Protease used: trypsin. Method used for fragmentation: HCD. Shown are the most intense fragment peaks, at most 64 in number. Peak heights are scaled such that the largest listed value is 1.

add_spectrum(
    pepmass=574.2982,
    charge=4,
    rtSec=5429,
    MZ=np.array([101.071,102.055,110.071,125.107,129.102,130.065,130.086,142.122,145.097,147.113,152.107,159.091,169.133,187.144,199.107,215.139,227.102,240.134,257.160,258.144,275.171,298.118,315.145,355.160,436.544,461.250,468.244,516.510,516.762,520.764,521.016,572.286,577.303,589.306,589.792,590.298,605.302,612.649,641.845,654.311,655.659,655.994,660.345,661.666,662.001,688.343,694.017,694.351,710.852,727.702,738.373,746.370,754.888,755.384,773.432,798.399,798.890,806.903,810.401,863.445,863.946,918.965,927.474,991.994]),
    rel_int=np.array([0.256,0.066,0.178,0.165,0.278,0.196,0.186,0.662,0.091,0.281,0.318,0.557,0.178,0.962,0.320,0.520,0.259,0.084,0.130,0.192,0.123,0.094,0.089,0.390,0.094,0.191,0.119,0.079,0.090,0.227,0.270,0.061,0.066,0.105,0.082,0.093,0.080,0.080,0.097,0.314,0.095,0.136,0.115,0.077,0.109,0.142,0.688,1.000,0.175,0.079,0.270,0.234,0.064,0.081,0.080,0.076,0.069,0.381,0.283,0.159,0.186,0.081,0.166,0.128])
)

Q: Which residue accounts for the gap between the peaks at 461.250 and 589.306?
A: A residue mass of 128.059, that of glutamine (Q), matches the observed gap of 128.056.

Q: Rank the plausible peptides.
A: LTPEQLHSMRQAELAQWQK
Reliability: 0.99

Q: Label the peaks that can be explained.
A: 147.11 (y1), 275.17 (y2), 461.25 (y3), 589.31 (y4), 660.35 (y5), 773.43 (y6), 738.37 (y12^2), 806.90 (y13^2), 863.45 (y14^2), 927.47 (y15^2), 991.99 (y16^2), 661.67 (y16^3), 694.02 (y17^3), 520.76 (y17^4), 727.70 (y18^3), 215.14 (b2), 129.10 (y1-H2O), 130.09 (y1-NH3), 257.16 (y2-H2O), 258.14 (y2-NH3), 572.29 (y4-NH3), 918.97 (y15-NH3^2), 688.34 (b12-NH3^2), 187.14 (a2), 199.11 (int. TP), 227.10 (int. PE), 315.15 (int. QW), 355.16 (int. PEQ), 468.24 (int. PEQL), 605.30 (int. PEQLH), 101.07 (Q immonium), 102.06 (E immonium), 110.07 (H immonium), 159.09 (W immonium), 521.02 (y17^4 iso1), 662.00 (y16^3 iso1), 694.35 (y17^3 iso1), 863.95 (y14^2 iso1)